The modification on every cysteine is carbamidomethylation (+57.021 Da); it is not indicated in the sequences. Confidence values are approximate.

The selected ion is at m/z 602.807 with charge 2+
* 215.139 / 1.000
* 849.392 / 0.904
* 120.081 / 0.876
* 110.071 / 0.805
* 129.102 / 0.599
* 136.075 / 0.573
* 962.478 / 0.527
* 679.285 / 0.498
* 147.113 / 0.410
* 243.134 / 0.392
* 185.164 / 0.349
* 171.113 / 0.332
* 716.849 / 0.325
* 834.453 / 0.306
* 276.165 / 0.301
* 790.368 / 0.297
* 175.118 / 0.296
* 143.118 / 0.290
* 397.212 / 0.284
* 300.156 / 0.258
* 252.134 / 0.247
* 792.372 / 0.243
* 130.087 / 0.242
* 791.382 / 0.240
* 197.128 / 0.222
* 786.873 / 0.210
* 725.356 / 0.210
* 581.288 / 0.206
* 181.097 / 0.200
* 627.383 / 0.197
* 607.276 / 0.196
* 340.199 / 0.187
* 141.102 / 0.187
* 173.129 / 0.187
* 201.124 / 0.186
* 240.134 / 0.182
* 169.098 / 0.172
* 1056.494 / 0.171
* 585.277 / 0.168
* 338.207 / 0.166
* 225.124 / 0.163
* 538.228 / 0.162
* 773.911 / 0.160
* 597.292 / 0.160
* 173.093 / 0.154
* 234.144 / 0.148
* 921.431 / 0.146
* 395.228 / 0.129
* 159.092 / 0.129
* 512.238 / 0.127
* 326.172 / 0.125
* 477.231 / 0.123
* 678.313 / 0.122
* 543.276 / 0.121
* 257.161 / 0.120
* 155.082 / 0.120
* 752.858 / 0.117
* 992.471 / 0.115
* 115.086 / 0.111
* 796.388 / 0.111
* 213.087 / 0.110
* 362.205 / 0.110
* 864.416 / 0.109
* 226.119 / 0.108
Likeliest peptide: ELLGLSDDGGTK
Est. probability: 0.99
Mods: none | Matched intensity: 33% | Cleavages seen: 7 of 11 | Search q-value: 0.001 | Protein match: GTPase-activating Rap/Ran-GAP domain-like protein 3 (Garnl3, Q3V0G7) | Location: 936-947 | Taxon: Mus musculus | Precursor neutral mass: 1203.599 Da
Labelled peaks:
* 129.102 = y(1)-H2O+
* 130.087 = y(1)-NH3+
* 147.113 = y(1)+
* 215.139 = a(2)+
* 225.124 = b(2)-H2O+
* 243.134 = b(2)+
* 338.207 = b(3)-H2O+
* 362.205 = y(4)+
* 395.228 = b(4)-H2O+
* 477.231 = y(5)+
* 679.285 = y(7)+
* 792.372 = y(8)+
* 849.392 = y(9)+
* 962.478 = y(10)+

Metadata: Organisms in this study: Homo sapiens and Mus musculus. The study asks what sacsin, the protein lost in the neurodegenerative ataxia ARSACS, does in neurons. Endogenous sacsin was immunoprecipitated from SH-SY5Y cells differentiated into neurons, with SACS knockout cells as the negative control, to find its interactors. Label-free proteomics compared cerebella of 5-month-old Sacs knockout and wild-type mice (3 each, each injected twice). Recorded for this sample: strain: C57BL/6; material: cerebellum; genotype: wild type; extract: whole tissue lysate (8 M urea); method: Orbitrap Exploris 480. The digestion used trypsin. The experiment used HCD for fragmentation.